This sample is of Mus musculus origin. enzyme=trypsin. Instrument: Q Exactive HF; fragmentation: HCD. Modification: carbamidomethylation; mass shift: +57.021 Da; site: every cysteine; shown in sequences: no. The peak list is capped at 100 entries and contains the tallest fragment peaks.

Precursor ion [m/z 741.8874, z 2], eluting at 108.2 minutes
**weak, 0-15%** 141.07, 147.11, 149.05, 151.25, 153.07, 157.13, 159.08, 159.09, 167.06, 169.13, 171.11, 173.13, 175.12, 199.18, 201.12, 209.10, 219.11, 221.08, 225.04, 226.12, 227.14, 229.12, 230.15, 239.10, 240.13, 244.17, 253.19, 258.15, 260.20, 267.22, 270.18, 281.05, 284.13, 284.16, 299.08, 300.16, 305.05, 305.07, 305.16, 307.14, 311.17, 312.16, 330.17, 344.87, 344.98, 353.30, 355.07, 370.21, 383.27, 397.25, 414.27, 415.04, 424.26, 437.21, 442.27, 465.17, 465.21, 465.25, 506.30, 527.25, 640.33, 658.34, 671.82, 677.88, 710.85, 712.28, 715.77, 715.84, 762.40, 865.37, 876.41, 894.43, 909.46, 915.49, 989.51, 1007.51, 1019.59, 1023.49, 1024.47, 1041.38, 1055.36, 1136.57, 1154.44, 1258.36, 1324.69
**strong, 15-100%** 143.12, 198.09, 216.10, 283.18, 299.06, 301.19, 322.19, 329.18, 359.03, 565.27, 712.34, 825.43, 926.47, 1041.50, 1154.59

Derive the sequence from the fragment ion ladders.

With a charge of 2+, the precursor at m/z 741.8874 amounts to 1481.760 Da as a neutral molecule.

y series, read from the C-terminus, beginning at water plus a proton (19.018):
y2 322.19: +303.17 = possibly F + R (order not shown)
y3 437.21: +115.02 = D
y4 565.27: +128.06 = Q
y5 712.34: +147.07 = F
y6 825.43: +113.09 = L/I
y7 926.47: +101.04 = T
y8 1041.50: +115.03 = D
y9 1154.59: +113.09 = L/I
y11 1324.69: +170.10 = possibly A + V, or G + L/I (order not shown)
Remaining mass between the last y ion and MH+: 158.08 = possibly A + S, or G + T (order not shown)

b series from the N-terminal end, starting value H+ (1.007):
b2 159.08: +158.07 = possibly A + S, or G + T (order not shown)
b3 216.10: +57.02 = G
b4 329.18: +113.08 = L/I
b5 442.27: +113.09 = L/I
b7 658.34: +216.07 = possibly D + T, or E + S (order not shown)

Result: {158.07}GLLDTLFQD{303.17}, incomplete where a mass is shown. Mass does not tell L from I, so L stands for either.

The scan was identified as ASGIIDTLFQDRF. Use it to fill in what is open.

158.07: AS, 158.069 by calculation
303.17: RF, 303.170 by calculation
Peptide mass: 1481.751 Da (calculated).

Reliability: 0.99
Fragment annotation: 322.19 = y(2); 437.21 = y(3); 565.27 = y(4); 712.34 = y(5); 825.43 = y(6); 926.47 = y(7); 1041.50 = y(8); 1154.59 = y(9); 1324.69 = y(11); 159.08 = b(2); 216.10 = b(3); 329.18 = b(4); 442.27 = b(5); 658.34 = b(7); 305.16 = y(2)-NH3; 1023.49 = y(8)-H2O; 1024.47 = y(8)-NH3; 1136.57 = y(9)-H2O; 141.07 = b(2)-H2O; 198.09 = b(3)-H2O; 311.17 = b(4)-H2O; 424.26 = b(5)-H2O; 640.33 = b(7)-H2O; 301.19 = a(4); 414.27 = a(5); 143.12 = internal GI-CO; 171.11 = internal GI; 201.12 = internal ID-CO; 229.12 = internal ID; 240.13 = internal SGI-H2O; 258.15 = internal SGI; 312.16 = internal IDT-H2O; 330.17 = internal IDT